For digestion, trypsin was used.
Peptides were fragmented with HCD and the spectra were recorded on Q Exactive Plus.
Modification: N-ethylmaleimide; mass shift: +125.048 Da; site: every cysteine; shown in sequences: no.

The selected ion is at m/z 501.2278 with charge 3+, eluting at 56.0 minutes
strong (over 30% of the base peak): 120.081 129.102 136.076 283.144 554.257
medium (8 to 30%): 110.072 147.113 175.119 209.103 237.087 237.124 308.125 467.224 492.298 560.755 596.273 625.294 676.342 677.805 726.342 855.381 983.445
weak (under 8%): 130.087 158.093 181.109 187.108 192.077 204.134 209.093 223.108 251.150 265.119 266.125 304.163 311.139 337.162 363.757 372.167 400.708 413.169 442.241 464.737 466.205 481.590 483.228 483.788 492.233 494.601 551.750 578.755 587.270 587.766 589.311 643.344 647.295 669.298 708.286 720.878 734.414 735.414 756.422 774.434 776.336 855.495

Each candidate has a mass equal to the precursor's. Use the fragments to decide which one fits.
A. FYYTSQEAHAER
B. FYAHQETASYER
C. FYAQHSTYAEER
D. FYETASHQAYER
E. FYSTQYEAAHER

Option B: FYAHQETASYER. Counting the matched b and y ions gives 5 for A, 14 for B, 8 for C, 6 for D and 5 for E.

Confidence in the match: near certain, 99%
Peaks accounted for:
m/z 175.119: y_1
m/z 304.163: y_2
m/z 467.224: y_3
m/z 554.257: y_4
m/z 625.294: y_5
m/z 726.342: y_6
m/z 855.381: y_7
m/z 983.445: y_8
m/z 560.755: y_9^2
m/z 596.273: y_10^2
m/z 677.805: y_11^2
m/z 311.139: b_2
m/z 647.295: b_5
m/z 776.336: b_6
m/z 158.093: y_1-NH3
m/z 551.750: y_9-H2O^2
m/z 587.270: y_10-H2O^2
m/z 587.766: y_10-NH3^2
m/z 669.298: y_11-NH3^2
m/z 466.205: b_8-NH3^2
m/z 283.144: a_2
m/z 181.109: internal-AH-CO
m/z 209.103: internal-AH
m/z 266.125: internal-HQ
m/z 337.162: internal-AHQ
m/z 372.167: internal-YAH
m/z 110.072: imm. H
m/z 120.081: imm. F
m/z 136.076: imm. Y